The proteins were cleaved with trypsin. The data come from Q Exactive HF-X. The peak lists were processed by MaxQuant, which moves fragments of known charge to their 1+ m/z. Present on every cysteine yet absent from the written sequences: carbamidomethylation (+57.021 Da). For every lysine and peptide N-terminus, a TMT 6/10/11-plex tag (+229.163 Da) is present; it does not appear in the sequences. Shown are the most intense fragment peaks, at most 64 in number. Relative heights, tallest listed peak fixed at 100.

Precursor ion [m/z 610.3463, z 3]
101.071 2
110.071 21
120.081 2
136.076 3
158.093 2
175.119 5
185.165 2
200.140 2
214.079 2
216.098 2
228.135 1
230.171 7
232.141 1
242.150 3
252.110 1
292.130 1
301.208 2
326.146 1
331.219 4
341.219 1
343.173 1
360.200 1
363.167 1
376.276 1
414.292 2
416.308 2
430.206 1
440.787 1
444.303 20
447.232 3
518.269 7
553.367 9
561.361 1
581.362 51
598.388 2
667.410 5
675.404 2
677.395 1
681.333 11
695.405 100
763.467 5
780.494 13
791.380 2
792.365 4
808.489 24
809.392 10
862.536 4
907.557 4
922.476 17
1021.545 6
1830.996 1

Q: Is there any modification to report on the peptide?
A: No modification to report.

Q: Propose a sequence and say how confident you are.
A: TLHNLVIQYASQGR (confidence 99%)

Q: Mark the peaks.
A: 695.405 [b4], 581.362 [b3], 808.489 [b5], 110.071 [imm. H], 444.303 [b2], 922.476 [y8], 780.494 [a5], 681.333 [y6], 809.392 [y7], 553.367 [a3], 230.171 [whole tag], 518.269 [y5], 1021.545 [y9], 175.119 [y1], 667.410 [a4], 331.219 [b1], 792.365 [y7-NH3], 907.557 [b6], 447.232 [y4], 242.150 [int IQ], 136.076 [imm. Y], 158.093 [y1-NH3], 416.308 [a2], 200.140 [int NL-CO], 101.071 [imm. Q], 791.380 [y7-H2O], 216.098 [int SQ], 292.130 [int QY], 232.141 [y2], 343.173 [y3-NH3], 252.110 [int HN], 360.200 [y3], 363.167 [int QYA], 430.206 [y4-NH3], 228.135 [int NL], 341.219 [int VIQ], 677.395 [b4-H2O]

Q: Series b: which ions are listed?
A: b1, b2, b3, b4, b5 and b6.

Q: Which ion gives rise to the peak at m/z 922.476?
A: Identity of m/z 922.476: y8 - the last 8 residues (IQYASQGR), charge 1+.